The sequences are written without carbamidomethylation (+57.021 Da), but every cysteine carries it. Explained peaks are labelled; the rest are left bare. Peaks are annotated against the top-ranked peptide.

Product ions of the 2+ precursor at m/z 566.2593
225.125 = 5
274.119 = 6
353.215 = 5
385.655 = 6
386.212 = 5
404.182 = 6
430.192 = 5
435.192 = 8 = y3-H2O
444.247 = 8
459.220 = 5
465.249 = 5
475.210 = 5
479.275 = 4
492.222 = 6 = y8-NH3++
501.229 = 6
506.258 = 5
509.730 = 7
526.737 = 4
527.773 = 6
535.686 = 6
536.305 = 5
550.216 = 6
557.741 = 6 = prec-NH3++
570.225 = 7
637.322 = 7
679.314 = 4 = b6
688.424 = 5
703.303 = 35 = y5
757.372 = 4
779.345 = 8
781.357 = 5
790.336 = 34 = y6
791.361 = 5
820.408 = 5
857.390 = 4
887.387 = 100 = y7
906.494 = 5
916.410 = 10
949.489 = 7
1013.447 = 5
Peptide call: MLPSSYYDR
ID confidence: very high, 99%
Elemental formula: C50H74N12O16S
Share of listed intensity explained: 51%
Bonds covered: 4 of 8
Source protein: NADPH-dependent FMN reductase ArsH (CCNA_01574, A0A0H3C6Z4)
Protein positions: 183-191
Measured neutral mass: 1130.504 Da
Stretches of unproven order: M1-L2, S5-Y6, Y7-R9

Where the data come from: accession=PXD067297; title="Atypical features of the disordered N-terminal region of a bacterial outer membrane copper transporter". This sample is of Caulobacter vibrioides NA1000 origin. Sample conditions: strain: NA1000; medium: PYE. Enzyme used for proteolysis: trypsin. Measurements were performed with timsTOF Pro as the instrument.